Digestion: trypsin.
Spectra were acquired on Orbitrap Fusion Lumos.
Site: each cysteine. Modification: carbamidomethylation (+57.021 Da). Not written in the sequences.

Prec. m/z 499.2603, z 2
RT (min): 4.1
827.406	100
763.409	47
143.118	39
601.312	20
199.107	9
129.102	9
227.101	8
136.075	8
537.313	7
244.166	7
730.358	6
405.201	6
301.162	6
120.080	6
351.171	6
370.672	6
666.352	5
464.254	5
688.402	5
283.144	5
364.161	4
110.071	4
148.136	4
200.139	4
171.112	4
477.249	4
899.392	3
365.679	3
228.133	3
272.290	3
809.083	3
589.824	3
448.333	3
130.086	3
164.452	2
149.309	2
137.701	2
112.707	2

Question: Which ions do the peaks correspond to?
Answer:
imm H: 110.071
y1-H2O: 129.102
y1-NH3: 130.086
a2: 143.118
b2: 171.112
internal-PE-CO: 199.107
internal-PE: 227.101
y5++: 301.162
y3: 351.171
internal-PEH: 364.161
y6++: 365.679
y7-H2O++: 405.201
y4: 464.254
y5-CH4SO: 537.313
y5: 601.312
y6-CH4SO: 666.352
y6: 730.358
y7-CH4SO: 763.409
y7: 827.406

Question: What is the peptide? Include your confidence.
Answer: GIPEHLM[Oxidation]GK
Assignment confidence: 0.99

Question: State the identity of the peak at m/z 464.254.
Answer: The peak at m/z 464.254 comes from y4, that is, the last 4 residues (LMGK), charge 1+.

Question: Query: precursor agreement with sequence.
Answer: Error in ppm: -0.2 (calculated m/z 499.2604).

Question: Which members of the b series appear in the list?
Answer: b2.

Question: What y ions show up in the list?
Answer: y3, y4, y5, y6 and y7.